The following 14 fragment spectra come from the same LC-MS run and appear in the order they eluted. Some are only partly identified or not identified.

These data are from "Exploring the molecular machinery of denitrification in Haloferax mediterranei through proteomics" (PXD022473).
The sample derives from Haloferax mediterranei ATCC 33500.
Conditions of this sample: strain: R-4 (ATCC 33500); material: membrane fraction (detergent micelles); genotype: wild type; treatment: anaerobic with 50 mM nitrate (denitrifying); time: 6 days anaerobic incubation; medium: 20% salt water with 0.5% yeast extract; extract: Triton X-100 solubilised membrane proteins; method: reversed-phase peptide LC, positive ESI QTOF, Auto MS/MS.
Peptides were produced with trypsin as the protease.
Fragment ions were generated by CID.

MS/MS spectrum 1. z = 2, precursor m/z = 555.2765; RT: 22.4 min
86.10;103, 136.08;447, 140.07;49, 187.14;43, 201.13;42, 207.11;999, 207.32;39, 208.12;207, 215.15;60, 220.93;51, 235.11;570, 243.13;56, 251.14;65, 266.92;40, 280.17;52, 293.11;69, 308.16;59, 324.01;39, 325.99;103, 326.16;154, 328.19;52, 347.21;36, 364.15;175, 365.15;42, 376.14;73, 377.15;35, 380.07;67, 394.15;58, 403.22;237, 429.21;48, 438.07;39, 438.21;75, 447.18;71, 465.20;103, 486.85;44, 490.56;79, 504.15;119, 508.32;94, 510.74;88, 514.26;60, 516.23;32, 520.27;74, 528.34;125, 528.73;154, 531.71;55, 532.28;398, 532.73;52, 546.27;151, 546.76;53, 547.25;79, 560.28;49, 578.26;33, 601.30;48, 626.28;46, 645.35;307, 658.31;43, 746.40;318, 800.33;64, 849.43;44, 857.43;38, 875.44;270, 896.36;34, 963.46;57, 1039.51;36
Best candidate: AYETIEGQAK, 0.99
PTMs: none
Explained intensity: 62%
Backbone bonds with an ion: 6 of 9
Precursor neutral mass: 1108.538 Da
Peaks accounted for: y4 403.22, y5 532.28, y6 645.35, y7 746.40, y8 875.44, b2 235.11, b3 364.15, b4 465.20, b9 963.46, y3-H2O 328.19, y5-H2O 514.26, y8-H2O 857.43, b4-H2O 447.18, b5-H2O 560.28, a2 207.11, p-H2O++ 546.27, p-NH3++ 546.76, int IE 243.13, int YE 293.11, imm. L/I 86.10, imm. Y 136.08

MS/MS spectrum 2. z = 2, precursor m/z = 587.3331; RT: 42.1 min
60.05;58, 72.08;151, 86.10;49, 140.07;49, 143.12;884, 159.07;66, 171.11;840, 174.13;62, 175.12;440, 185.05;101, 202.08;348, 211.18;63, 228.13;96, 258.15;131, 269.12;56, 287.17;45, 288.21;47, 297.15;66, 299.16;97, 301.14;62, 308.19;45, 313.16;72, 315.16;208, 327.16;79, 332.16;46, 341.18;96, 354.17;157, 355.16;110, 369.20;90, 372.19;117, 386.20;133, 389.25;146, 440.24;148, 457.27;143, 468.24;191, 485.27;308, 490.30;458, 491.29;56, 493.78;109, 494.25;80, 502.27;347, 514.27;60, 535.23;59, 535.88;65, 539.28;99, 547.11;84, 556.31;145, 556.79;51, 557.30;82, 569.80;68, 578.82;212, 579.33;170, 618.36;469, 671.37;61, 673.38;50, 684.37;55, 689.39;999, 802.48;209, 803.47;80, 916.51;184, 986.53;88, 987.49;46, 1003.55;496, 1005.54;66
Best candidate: AVSNLAQTTLR, 0.99
PTMs: none
Explained intensity: 73%
Backbone bonds with an ion: 9 of 10
Precursor neutral mass: 1172.652 Da
Peaks accounted for: y1 175.12, y2 288.21, y3 389.25, y4 490.30, y5 618.36, y6 689.39, y7 802.48, y8 916.51, y9 1003.55, y9++ 502.27, b2 171.11, b3 258.15, b4 372.19, b5 485.27, b6 556.31, b7 684.37, y9-NH3 986.53, b4-H2O 354.17, b4-NH3 355.16, b5-NH3 468.24, b6-NH3 539.28, a2 143.12, p-NH3++ 578.82, int SN 202.08, int SNLA 386.20, imm. V 72.08, imm. L/I 86.10

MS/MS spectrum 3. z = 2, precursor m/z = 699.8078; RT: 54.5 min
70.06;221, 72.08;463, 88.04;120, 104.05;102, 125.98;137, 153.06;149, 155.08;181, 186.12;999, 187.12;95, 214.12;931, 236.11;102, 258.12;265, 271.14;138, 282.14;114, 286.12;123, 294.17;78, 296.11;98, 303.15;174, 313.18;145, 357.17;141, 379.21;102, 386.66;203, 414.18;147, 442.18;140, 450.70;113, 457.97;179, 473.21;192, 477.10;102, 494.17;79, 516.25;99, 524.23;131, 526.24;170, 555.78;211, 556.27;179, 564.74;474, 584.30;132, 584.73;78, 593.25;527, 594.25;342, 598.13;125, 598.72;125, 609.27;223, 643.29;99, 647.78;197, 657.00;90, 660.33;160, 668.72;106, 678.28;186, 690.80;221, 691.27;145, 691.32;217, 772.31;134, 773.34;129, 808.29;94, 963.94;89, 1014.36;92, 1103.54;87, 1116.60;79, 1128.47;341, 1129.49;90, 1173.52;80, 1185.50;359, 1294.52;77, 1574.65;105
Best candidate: NVGPMQYDDFGR, 0.99
PTMs: none
Explained intensity: 51%
Backbone bonds with an ion: 6 of 11
Precursor neutral mass: 1397.601 Da
Peaks accounted for: y3 379.21, y5 609.27, y6++ 386.66, y7++ 450.70, y9 1128.47, y9++ 564.74, y10 1185.50, y10++ 593.25, b2 214.12, b3 271.14, y7-NH3++ 442.18, y10-NH3++ 584.73, b7-NH3 773.34, a2 186.12, p-H2O++ 690.80, int GPM 286.12, int GPMQ 414.18, imm. P 70.06, imm. V 72.08, imm. D 88.04, imm. M 104.05

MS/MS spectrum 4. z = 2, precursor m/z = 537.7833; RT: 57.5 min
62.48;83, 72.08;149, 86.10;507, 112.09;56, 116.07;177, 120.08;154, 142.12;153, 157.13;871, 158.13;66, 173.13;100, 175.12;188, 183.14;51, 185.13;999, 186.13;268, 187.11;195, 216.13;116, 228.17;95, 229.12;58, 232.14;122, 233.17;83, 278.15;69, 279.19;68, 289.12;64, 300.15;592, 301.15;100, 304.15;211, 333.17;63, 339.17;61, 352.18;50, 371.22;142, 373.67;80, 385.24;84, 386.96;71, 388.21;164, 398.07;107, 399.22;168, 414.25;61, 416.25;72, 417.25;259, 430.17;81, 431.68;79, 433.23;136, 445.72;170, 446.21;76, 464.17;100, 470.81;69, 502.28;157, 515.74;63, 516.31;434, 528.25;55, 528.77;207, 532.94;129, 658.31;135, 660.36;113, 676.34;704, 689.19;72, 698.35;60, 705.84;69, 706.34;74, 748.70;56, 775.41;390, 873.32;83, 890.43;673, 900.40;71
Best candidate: ALDVC[Carbamidomethyl]VLER, 0.99
PTMs: carbamidomethylation on C5
Explained intensity: 59%
Backbone bonds with an ion: 6 of 8
Precursor neutral mass: 1073.552 Da
Peaks accounted for: y1 175.12, y3 417.25, y4 516.31, y5 676.34, y6 775.41, y6++ 388.21, y7 890.43, y7++ 445.72, b2 185.13, b3 300.15, b4 399.22, a2 157.13, p-H2O++ 528.77, int LD 229.12, imm. V 72.08, imm. L/I 86.10, imm. R-NH3 112.09

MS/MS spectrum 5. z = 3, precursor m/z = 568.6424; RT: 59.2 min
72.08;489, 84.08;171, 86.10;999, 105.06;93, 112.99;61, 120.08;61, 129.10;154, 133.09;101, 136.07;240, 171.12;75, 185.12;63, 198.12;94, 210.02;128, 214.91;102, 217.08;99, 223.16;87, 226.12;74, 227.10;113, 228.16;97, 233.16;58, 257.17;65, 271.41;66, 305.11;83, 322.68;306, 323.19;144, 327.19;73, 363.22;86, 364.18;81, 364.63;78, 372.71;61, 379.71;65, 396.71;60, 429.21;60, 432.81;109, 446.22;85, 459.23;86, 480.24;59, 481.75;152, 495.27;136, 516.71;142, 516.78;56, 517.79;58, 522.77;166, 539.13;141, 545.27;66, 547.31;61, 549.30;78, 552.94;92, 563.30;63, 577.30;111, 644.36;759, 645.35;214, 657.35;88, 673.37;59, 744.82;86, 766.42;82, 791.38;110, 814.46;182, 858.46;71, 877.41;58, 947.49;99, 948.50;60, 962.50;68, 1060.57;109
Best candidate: VKDAYVDVGLPAETVK, 0.90
PTMs: none
Explained intensity: 45%
Backbone bonds with an ion: 6 of 15
Precursor neutral mass: 1702.905 Da
Peaks accounted for: y5 547.31, y6 644.36, y6++ 322.68, y8 814.46, b5 577.30, b7 791.38, b9 947.49, b10 1060.57, a5 549.30, imm. V 72.08, imm. K-NH3 84.08, imm. L/I 86.10, imm. Y 136.07

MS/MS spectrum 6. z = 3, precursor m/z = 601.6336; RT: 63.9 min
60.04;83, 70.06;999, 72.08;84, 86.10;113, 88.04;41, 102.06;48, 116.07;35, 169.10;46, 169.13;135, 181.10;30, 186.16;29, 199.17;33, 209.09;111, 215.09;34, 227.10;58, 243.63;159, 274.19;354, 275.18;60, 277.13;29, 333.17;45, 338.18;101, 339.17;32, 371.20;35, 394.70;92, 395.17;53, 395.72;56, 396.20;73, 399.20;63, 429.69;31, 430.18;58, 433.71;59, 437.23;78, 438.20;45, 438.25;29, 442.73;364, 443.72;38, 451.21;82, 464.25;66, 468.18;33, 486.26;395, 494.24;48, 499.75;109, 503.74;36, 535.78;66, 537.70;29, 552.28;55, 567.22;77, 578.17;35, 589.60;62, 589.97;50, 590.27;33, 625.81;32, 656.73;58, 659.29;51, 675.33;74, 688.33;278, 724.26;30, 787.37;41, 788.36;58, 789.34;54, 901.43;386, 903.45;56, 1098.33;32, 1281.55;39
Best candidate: EPLDVHDLPVSDPDVR, 0.90
PTMs: none
Explained intensity: 59%
Backbone bonds with an ion: 5 of 15
Precursor neutral mass: 1801.879 Da
Peaks accounted for: y2 274.19, y4 486.26, y4++ 243.63, y6 688.33, y8++ 442.73, b2 227.10, y8-H2O++ 433.71, b2-H2O 209.09, b7-H2O 788.36, b8-H2O 901.43, b9-H2O++ 499.75, a1 102.06, imm. P 70.06, imm. V 72.08, imm. L/I 86.10

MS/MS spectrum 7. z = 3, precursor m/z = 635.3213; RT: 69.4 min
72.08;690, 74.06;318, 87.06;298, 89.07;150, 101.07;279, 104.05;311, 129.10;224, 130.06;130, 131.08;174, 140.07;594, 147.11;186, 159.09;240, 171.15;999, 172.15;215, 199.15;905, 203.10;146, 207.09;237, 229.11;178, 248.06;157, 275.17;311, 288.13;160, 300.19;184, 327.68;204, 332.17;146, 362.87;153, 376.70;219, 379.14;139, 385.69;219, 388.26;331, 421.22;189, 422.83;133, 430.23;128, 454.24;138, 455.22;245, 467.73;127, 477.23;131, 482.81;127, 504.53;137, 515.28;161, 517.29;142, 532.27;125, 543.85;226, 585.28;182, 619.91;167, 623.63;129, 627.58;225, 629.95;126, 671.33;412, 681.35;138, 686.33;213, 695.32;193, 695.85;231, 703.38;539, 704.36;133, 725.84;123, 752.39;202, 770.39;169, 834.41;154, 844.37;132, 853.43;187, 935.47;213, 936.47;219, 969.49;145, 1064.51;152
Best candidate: VVTTNPSAAQTMWEIGAK, 0.99
PTMs: none
Explained intensity: 51%
Backbone bonds with an ion: 12 of 17
Precursor neutral mass: 1902.942 Da
Peaks accounted for: y1++ 74.06, y3 275.17, y4 388.26, y5 517.29, y6 703.38, y7 834.41, y8 935.47, y9++ 532.27, y16++ 853.43, b2 199.15, b3 300.19, b5 515.28, b8 770.39, b10 969.49, y13-H2O++ 686.33, b7-H2O 681.35, b8-H2O 752.39, a2 171.15, int TT 203.10, int PSAAQ 455.22, imm. V 72.08, imm. N 87.06, imm. M 104.05, imm. W 159.09, y8 isotope 936.47

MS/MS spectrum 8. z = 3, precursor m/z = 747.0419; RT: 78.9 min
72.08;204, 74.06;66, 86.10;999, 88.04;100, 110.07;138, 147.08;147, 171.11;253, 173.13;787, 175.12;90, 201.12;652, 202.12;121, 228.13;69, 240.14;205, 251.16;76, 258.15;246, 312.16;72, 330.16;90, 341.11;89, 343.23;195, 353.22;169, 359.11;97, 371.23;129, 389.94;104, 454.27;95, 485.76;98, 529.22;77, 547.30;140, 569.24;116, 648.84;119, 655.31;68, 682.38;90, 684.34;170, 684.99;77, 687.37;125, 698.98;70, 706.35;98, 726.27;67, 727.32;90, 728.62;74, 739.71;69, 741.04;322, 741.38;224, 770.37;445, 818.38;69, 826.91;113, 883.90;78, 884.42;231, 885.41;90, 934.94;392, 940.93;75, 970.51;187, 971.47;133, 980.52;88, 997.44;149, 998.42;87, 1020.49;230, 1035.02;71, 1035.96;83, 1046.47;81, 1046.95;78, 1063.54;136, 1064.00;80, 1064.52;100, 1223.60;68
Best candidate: LGSLTDIEDSDLGHVDAVNIR, 0.99
PTMs: none
Explained intensity: 61%
Backbone bonds with an ion: 11 of 20
Precursor neutral mass: 2238.104 Da
Peaks accounted for: y1 175.12, y4++ 251.16, y6 687.37, y9 980.52, y14++ 770.37, y15++ 826.91, y16++ 884.42, y17++ 934.94, y19++ 1035.02, y20++ 1063.54, b2 171.11, b3 258.15, b4 371.23, b3-H2O 240.14, b4-H2O 353.22, b5-H2O 454.27, b7-H2O 682.38, p-H2O+++ 741.04, p-NH3+++ 741.38, int SL-CO 173.13, int SL 201.12, imm. V 72.08, imm. T 74.06, imm. L/I 86.10, imm. H 110.07

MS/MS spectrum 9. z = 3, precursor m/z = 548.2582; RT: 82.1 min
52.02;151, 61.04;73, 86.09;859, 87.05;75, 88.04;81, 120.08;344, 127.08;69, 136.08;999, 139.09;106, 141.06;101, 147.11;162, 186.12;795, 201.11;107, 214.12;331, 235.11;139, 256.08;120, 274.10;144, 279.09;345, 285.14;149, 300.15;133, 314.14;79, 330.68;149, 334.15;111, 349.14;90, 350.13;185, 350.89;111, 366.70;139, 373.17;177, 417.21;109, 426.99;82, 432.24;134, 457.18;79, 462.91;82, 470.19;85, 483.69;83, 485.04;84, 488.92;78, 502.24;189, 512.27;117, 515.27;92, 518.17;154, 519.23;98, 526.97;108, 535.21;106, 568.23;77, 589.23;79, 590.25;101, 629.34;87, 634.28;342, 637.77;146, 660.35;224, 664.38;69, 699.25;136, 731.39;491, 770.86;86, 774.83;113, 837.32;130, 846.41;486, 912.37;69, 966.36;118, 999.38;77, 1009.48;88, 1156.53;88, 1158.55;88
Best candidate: NVASDFYDALDGEVK, 0.99
PTMs: none
Explained intensity: 54%
Backbone bonds with an ion: 8 of 14
Precursor neutral mass: 1641.753 Da
Peaks accounted for: y1 147.11, y4 432.24, y6 660.35, y6++ 330.68, y7 731.39, y8 846.41, y9 1009.48, y10 1156.53, b2 214.12, b6 634.28, b8 912.37, b5-NH3 470.19, a1 87.05, a2 186.12, int ASD 274.10, int DAL 300.15, imm. L/I 86.09, imm. F 120.08, imm. Y 136.08

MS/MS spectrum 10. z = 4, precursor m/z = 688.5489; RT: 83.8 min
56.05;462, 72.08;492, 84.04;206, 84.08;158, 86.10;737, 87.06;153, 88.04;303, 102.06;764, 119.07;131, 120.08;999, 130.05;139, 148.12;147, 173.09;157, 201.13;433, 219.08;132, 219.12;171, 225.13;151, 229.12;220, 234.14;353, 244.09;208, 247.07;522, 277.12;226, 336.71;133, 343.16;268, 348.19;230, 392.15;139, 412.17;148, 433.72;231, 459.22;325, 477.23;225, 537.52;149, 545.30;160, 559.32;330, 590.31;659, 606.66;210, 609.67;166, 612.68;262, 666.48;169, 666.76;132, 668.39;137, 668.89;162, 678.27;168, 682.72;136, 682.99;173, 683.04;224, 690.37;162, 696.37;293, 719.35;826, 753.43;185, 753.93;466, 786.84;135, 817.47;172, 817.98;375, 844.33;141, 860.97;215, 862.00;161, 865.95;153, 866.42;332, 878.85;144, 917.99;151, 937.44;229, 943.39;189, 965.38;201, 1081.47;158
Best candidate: MDVDEFIDTHAPAEGGEAFELENSK, 0.90
PTMs: none
Explained intensity: 49%
Backbone bonds with an ion: 8 of 24
Precursor neutral mass: 2750.166 Da
Peaks accounted for: y2 234.14, y3 348.19, y4 477.23, y5 590.31, y6 719.35, y7 866.42, y7++ 433.72, b2 247.07, b8 965.38, b18++ 943.39, b20++ 1081.47, y4-H2O 459.22, a2 219.08, int EGG 244.09, imm. V 72.08, imm. E-H2O 84.04, imm. K-NH3 84.08, imm. L/I 86.10, imm. D 88.04, imm. E 102.06, imm. F 120.08

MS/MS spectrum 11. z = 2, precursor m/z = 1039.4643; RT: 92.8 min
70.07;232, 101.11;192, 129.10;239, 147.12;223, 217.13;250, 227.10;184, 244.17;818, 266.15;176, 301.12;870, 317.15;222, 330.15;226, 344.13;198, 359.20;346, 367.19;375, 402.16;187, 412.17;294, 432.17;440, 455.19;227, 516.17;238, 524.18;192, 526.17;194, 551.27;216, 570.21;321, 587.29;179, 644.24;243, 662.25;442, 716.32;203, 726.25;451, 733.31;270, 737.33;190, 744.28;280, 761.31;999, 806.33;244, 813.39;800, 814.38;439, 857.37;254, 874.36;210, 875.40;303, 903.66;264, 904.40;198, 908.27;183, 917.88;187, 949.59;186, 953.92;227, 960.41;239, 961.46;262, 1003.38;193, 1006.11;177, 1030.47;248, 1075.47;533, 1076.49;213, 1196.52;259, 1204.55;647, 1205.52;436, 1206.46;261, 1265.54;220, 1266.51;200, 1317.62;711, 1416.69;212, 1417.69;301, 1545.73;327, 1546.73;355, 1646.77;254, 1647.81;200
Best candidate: GNEMTEVIEDFPELDDPK, 0.99
PTMs: none
Explained intensity: 48%
Backbone bonds with an ion: 10 of 17
Precursor neutral mass: 2076.914 Da
Peaks accounted for: y2 244.17, y3 359.20, y7 813.39, y9 1075.47, y10 1204.55, y11 1317.62, y12 1416.69, y13 1545.73, y14 1646.77, b3 301.12, b6 662.25, b7 761.31, b11 1265.54, b5-NH3 516.17, b6-H2O 644.24, b7-NH3 744.28, b8-NH3 857.37, p-H2O++ 1030.47, imm. P 70.07, imm. K 101.11, y12 isotope 1417.69, y13 isotope 1546.73

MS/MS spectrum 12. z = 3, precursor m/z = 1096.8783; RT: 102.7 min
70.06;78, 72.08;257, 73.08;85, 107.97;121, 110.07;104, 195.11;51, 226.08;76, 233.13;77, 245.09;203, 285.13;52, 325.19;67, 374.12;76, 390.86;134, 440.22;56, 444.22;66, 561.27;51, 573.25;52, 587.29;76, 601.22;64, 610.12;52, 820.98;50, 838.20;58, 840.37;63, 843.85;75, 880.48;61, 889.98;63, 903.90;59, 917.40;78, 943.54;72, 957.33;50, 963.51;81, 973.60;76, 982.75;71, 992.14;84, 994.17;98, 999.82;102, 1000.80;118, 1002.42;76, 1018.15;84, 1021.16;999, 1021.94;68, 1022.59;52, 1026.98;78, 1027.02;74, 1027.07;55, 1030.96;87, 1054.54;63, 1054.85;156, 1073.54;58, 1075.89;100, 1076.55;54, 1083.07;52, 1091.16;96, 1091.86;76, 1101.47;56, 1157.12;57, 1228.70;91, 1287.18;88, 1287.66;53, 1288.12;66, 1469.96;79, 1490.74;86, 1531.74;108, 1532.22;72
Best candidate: AGVPM[Oxidation]EDMEFIQFHPTTLPSTGVLITEGVR, 0.55; else AGVPMEDM[Oxidation]EFIQFHPTTLPSTGVLITEGVR, 0.05
Precursor neutral mass: 3287.613 Da
Peaks accounted for (best match): y9 943.54, y12 1228.70, y16++ 820.98, y19++ 1027.07, y21++ 1157.12, y23++ 1287.18, b4 325.19, b18++ 1030.96, y17-H2O++ 880.48, imm. P 70.06, imm. V 72.08, imm. H 110.07

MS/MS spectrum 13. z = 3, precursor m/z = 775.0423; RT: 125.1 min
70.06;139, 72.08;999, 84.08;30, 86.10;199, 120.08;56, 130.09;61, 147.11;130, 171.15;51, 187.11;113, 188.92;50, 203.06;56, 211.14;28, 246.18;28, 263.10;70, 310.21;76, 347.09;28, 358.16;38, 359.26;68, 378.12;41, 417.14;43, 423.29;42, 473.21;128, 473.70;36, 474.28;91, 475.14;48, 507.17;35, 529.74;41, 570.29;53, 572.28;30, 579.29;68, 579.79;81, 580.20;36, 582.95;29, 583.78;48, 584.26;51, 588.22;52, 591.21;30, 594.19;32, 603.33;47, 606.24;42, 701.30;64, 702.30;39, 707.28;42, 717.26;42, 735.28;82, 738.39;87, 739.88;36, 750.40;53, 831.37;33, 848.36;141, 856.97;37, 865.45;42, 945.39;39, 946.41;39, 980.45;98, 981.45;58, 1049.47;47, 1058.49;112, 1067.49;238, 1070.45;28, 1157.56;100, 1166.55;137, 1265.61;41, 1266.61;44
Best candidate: FDDDLELPLVVSDDFEDLVK, 0.99
PTMs: none
Explained intensity: 73%
Backbone bonds with an ion: 15 of 19
Precursor neutral mass: 2322.105 Da
Peaks accounted for: y1 147.11, y2 246.18, y4 474.28, y5 603.33, y6 750.40, y7 865.45, y8 980.45, y9 1067.49, y10 1166.55, y10++ 583.78, y11 1265.61, y13++ 738.39, b2 263.10, b3 378.12, b5 606.24, b6 735.28, b7 848.36, b9 1058.49, b10 1157.56, y1-NH3 130.09, y9-H2O 1049.47, b4-H2O 475.14, b5-H2O 588.22, a6 707.28, int VS 187.11, int SD 203.06, int LP 211.14, int PLV 310.21, int LPLV 423.29, int DDFE 507.17, imm. P 70.06, imm. V 72.08, imm. L/I 86.10, imm. F 120.08, y11 isotope 1266.61

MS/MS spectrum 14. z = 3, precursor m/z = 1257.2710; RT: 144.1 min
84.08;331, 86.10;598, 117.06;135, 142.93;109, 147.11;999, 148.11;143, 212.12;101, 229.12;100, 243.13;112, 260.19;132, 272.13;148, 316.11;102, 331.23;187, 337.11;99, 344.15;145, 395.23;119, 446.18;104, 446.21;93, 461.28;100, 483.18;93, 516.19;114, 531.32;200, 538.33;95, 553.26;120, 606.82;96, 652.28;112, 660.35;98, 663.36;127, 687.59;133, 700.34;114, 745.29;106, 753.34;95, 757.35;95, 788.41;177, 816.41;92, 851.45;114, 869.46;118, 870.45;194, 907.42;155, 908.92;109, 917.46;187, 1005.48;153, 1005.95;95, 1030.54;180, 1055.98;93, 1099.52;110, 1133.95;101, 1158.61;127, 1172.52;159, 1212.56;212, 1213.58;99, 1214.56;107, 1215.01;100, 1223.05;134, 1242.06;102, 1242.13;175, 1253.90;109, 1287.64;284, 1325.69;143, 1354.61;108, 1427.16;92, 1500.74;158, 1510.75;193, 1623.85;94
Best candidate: ELLGLDDIDDILGQIDEAAEMNVEQLEQEAEAIK, 0.99
PTMs: none
Explained intensity: 55%
Backbone bonds with an ion: 18 of 33
Precursor neutral mass: 3768.791 Da
Peaks accounted for: y1 147.11, y2 260.19, y3 331.23, y5 531.32, y6 660.35, y7 788.41, y8 917.46, y9 1030.54, y10 1158.61, y11 1287.64, y13 1500.74, y14++ 816.41, y22++ 1223.05, b2 243.13, b8 869.46, b10 1099.52, b12 1325.69, b14 1510.75, b15 1623.85, y16-H2O++ 907.42, y22-NH3++ 1214.56, b4-H2O 395.23, b8-H2O 851.45, int DEA 316.11, int LDD 344.15, imm. K-NH3 84.08, imm. L/I 86.10